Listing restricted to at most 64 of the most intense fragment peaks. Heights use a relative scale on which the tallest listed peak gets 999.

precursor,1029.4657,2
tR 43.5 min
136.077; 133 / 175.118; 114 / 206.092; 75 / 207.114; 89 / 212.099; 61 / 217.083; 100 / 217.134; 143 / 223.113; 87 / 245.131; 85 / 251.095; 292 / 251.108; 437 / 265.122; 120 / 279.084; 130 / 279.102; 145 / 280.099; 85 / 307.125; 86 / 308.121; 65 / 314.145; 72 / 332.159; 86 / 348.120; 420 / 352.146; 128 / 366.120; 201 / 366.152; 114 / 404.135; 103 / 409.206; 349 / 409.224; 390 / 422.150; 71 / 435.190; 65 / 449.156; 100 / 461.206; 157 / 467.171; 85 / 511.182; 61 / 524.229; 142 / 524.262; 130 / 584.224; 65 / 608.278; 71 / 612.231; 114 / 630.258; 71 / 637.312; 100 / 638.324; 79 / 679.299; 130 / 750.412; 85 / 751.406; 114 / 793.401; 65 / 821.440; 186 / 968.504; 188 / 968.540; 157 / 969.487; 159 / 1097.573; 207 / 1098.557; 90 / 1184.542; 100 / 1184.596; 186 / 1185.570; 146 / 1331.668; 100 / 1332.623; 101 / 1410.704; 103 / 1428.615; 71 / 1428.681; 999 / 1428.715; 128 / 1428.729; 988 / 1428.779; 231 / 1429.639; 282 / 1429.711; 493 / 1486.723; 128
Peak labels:
ion	m/z
immonium Y	136.077
y1+	175.118
b2+	279.102
int PFS	332.159
b3-H2O+	348.120
y3+	409.224
int SEFA	435.190
int PFSE	461.206
b4-H2O+	511.182
b5-H2O+	612.231
y6+	750.412
y7+	821.440
y8+	968.504
y9+	1097.573
y10+	1184.596
y11+	1331.668
y12-H2O+	1410.704
y12+	1428.715
ID: DYSYTPFSEFALIDAYR, 99%
Error: -12.1 ppm
Order not shown by the fragments: D1-Y2, S3-T5, L12-D14, A15-Y16

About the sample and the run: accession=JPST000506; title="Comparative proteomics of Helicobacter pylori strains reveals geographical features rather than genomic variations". The sample: organism: Helicobacter pylori. Peptides were generated by digestion with trypsin.